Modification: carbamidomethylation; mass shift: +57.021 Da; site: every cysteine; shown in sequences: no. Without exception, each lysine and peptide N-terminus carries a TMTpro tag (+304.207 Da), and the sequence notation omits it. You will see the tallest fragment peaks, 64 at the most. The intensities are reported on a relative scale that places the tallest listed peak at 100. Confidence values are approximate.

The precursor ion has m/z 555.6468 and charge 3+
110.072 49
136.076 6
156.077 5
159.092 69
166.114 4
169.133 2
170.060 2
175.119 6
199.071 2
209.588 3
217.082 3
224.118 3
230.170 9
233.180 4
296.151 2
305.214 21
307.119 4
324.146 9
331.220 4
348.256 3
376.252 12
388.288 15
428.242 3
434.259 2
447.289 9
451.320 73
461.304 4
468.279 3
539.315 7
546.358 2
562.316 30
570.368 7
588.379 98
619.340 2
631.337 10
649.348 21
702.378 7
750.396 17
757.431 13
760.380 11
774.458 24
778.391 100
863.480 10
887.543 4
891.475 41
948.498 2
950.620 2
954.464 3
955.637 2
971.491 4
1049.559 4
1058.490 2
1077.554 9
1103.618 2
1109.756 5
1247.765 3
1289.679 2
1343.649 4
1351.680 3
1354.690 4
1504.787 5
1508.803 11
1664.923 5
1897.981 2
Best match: AADSEIWHK
Estimated confidence: 0.99
Calculated monoisotopic mass: 1663.9179 Da | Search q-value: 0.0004 | Species: Python bivittatus | Neutral mass: 1663.919 Da | Order taken from the database: none
Ions assigned:
778.39 → b5
588.38 → y2
451.32 → y1
159.09 → immonium W
110.07 → immonium H
891.48 → b6
562.32 → b3
774.46 → y3
649.35 → b4
305.21 → cleaved tag
750.40 → a5
757.43 → y3-NH3
376.25 → b1
760.38 → b5-H2O
631.34 → b4-H2O
863.48 → a6
1077.55 → b7
447.29 → b2
324.15 → internal-WH
570.37 → y2-H2O
1664.92 → prec
887.54 → y4
1049.56 → a7
217.08 → internal-SE
348.26 → a1
1103.62 → y6
199.07 → internal-SE-H2O
1289.68 → y8
296.15 → internal-WH-CO

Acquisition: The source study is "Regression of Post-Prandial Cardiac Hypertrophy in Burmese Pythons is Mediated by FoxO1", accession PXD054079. Organism of origin: Python bivittatus. Sample conditions: material: heart ventricle tissue; mixed: pooled feeding timepoints (TMT multiplex). Digest: trypsin. The experiment used Q Exactive HF-X as its mass spectrometer. Processing: isotope clusters collapsed and converted to charge 1; other peaks left as measured.